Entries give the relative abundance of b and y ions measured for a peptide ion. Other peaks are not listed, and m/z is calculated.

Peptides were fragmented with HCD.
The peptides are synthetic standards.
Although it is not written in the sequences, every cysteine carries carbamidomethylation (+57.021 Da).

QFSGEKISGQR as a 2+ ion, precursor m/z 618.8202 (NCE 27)
{175.119, 1801} [y1]
{276.134, 3501} [b2]
{344.709, 700} [y6++]
{360.199, 1300} [y3]
{363.166, 1300} [b3]
{437.741, 900} [y8++]
{447.231, 6299} [y4]
{481.257, 6099} [y9++]
{549.230, 700} [b5]
{554.791, 4800} [y10++]
{560.315, 5298} [y5]
{688.410, 4199} [y6]
{790.409, 700} [b7]
{817.453, 700} [y7]
{874.474, 3301} [y8]
{961.506, 10000} [y9]
{1062.521, 500} [b10]
{1108.575, 700} [y10]

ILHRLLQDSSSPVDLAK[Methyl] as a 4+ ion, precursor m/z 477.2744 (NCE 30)
{161.128, 1400} [y1]
{173.128, 300} [y3++]
{227.175, 700} [b2]
{232.166, 1899} [y2]
{317.213, 100} [b5++]
{328.703, 3701} [y6++]
{345.250, 3401} [y3]
{364.234, 400} [b3]
{373.755, 200} [b6++]
{437.785, 1200} [b7++]
{460.277, 10000} [y4]
{495.298, 2400} [b8++]
{520.335, 400} [b4]
{538.814, 2200} [b9++]
{559.345, 3101} [y5]
{582.330, 1100} [b10++]
{625.846, 1100} [b11++]
{633.419, 400} [b5]
{656.398, 3101} [y6]
{743.430, 400} [y7]
{746.504, 1300} [b6]
{874.562, 600} [b7]
{989.589, 400} [b8]
{1076.621, 200} [b9]

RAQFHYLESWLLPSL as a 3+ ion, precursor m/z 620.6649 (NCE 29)
{132.102, 300} [y1]
{219.134, 1100} [y2]
{316.187, 10000} [y3]
{320.669, 200} [b5++]
{402.201, 400} [b6++]
{429.271, 500} [y4]
{458.743, 500} [b7++]
{503.272, 200} [b4]
{523.264, 1801} [b8++]
{566.780, 4800} [b9++]
{640.331, 400} [b5]
{659.820, 3601} [b10++]
{716.362, 4299} [b11++]
{772.904, 1200} [b12++]
{803.395, 300} [b6]
{916.479, 200} [b7]
{1045.521, 300} [b8]
{1132.553, 500} [b9]
{1318.633, 300} [b10]
{1431.717, 200} [b11]

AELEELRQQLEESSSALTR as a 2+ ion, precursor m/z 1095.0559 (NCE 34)
{175.119, 10000} [y1]
{201.087, 4299} [b2]
{276.167, 1600} [y2]
{314.171, 2500} [b3]
{389.251, 1100} [y3]
{443.214, 1200} [b4]
{547.320, 1000} [y5]
{634.352, 1100} [y6]
{721.384, 4399} [y7]
{809.431, 6099} [y14++]
{841.441, 1100} [b7]
{850.427, 3301} [y8]
{873.953, 2600} [y15++]
{979.469, 2200} [y9]
{995.016, 5400} [y17++]
{1092.553, 3201} [y10]
{1097.559, 2100} [b9]
{1210.643, 1700} [b10]
{1220.612, 2300} [y11]
{1339.685, 2100} [b11]
{1348.670, 2700} [y12]

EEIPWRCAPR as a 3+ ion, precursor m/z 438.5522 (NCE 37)
{175.119, 1300} [y1]
{259.092, 800} [b2]
{272.172, 700} [y2]
{330.174, 800} [y5++]
{343.209, 400} [y3]
{423.214, 5298} [y6++]
{471.740, 10000} [y7++]
{503.239, 1300} [y4]
{528.282, 1300} [y8++]
{592.803, 300} [y9++]

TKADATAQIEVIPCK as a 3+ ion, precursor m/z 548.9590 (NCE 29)
{147.113, 300} [y1]
{230.150, 400} [b2]
{307.143, 500} [y2]
{330.172, 200} [b7++]
{394.201, 700} [b8++]
{404.196, 10000} [y3]
{416.214, 100} [b4]
{429.741, 100} [y7++]
{487.251, 600} [b5]
{515.264, 500} [b10++]
{517.280, 1899} [y4]
{588.299, 1200} [b6]
{616.349, 2100} [y5]
{659.336, 1300} [b7]
{708.364, 100} [y13++]
{745.391, 3401} [y6]
{787.394, 3501} [b8]
{858.475, 1700} [y7]
{900.479, 800} [b9]
{1029.521, 800} [b10]
{1128.589, 300} [b11]

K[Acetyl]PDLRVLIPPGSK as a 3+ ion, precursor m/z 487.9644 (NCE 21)
{147.113, 200} [y1]
{243.140, 1200} [y5++]
{268.166, 500} [b2]
{299.682, 100} [y6++]
{326.692, 400} [b5++]
{376.227, 500} [b6++]
{383.193, 3501} [b3]
{388.219, 400} [y4]
{432.769, 2400} [b7++]
{483.808, 100} [y9++]
{485.272, 4199} [y5]
{489.311, 3999} [b8++]
{537.837, 400} [b9++]
{540.350, 9600} [y10++]
{597.864, 2200} [y11++]
{598.356, 1500} [y6]
{646.390, 10000} [y12++]
{658.390, 400} [b12++]
{751.446, 200} [b6]
{810.508, 200} [y8]
{864.530, 700} [b7]
{977.614, 1300} [b8]

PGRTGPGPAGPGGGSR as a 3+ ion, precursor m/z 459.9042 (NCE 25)
{155.081, 800} [b2]
{175.119, 300} [y1]
{235.130, 300} [b5++]
{265.638, 10000} [y6++]
{283.656, 500} [b6++]
{294.148, 4199} [y7++]
{311.183, 200} [b3]
{312.167, 2100} [b7++]
{319.172, 300} [y3]
{360.693, 3701} [b8++]
{376.194, 1400} [y4]
{378.193, 3301} [y9++]
{396.212, 5400} [b9++]
{424.722, 4600} [b10++]
{433.215, 4500} [y5]
{455.230, 600} [y11++]
{469.252, 700} [b5]
{473.249, 200} [b11++]
{501.759, 200} [b12++]
{530.268, 8901} [y6]
{587.290, 9102} [y7]
{612.316, 200} [y14++]
{623.326, 7798} [b7]
{640.826, 1700} [y15++]
{658.327, 3401} [y8]
{755.379, 500} [y9]
{791.416, 3000} [b9]
{812.401, 800} [y10]
{848.437, 4399} [b10]

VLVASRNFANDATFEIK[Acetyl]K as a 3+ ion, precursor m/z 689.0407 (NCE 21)
{147.113, 600} [y1]
{213.160, 2900} [b2]
{312.228, 800} [b3]
{317.218, 400} [y2]
{383.265, 100} [b4]
{404.234, 300} [y6++]
{430.302, 300} [y3]
{444.259, 200} [b8++]
{479.777, 500} [b9++]
{536.799, 100} [b10++]
{554.288, 300} [y9++]
{559.345, 600} [y4]
{594.312, 1700} [b11++]
{629.831, 1100} [b12++]
{680.354, 1000} [b13++]
{706.413, 1600} [y5]
{798.412, 300} [y13++]
{807.461, 2000} [y6]
{818.410, 300} [b15++]
{841.928, 1400} [y14++]
{874.952, 100} [b16++]
{877.447, 4700} [y15++]
{878.498, 900} [y7]
{887.510, 100} [b8]
{926.981, 10000} [y16++]
{958.547, 500} [b9]
{960.005, 400} [b17++]
{983.523, 1100} [y17++]
{993.525, 500} [y8]
{1107.568, 900} [y9]
{1258.654, 100} [b12]

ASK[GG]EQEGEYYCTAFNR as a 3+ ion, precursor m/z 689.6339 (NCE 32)
{159.076, 500} [b2]
{175.119, 700} [y1]
{289.162, 700} [y2]
{384.677, 500} [y6++]
{401.214, 400} [b3]
{436.230, 2100} [y3]
{507.267, 3401} [y4]
{530.257, 600} [b4]
{608.315, 6401} [y5]
{650.278, 300} [b10++]
{658.315, 500} [b5]
{768.346, 10000} [y6]
{787.358, 700} [b6]
{844.380, 600} [b7]
{931.409, 5000} [y7]
{973.422, 2000} [b8]
{1094.472, 2000} [y8]
{1136.485, 1500} [b9]
{1223.515, 200} [y9]
{1280.536, 600} [y10]
{1299.549, 500} [b10]

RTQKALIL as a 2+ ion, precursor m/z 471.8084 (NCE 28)
{132.102, 612} [y1]
{245.186, 3877} [y2]
{258.156, 204} [b2]
{293.177, 816} [b5++]
{349.719, 7959} [b6++]
{386.215, 1837} [b3]
{406.261, 8569} [b7++]
{514.310, 2654} [b4]
{585.347, 4082} [b5]
{698.431, 10000} [b6]
{811.515, 1224} [b7]

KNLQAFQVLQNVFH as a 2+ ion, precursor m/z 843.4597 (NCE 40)
{156.077, 10000} [y1]
{243.145, 900} [b2]
{303.145, 4099} [y2]
{356.229, 500} [b3]
{402.214, 700} [y3]
{415.730, 200} [b7++]
{465.264, 300} [b8++]
{484.288, 400} [b4]
{516.257, 800} [y4]
{555.325, 500} [b5]
{566.301, 300} [y9++]
{644.315, 400} [y5]
{702.393, 700} [b6]
{757.399, 600} [y6]
{830.452, 800} [b7]
{856.468, 300} [y7]
{929.520, 900} [b8]
{984.526, 100} [y8]
{1042.604, 400} [b9]
{1131.595, 100} [y9]
{1170.663, 100} [b10]
{1202.632, 200} [y10]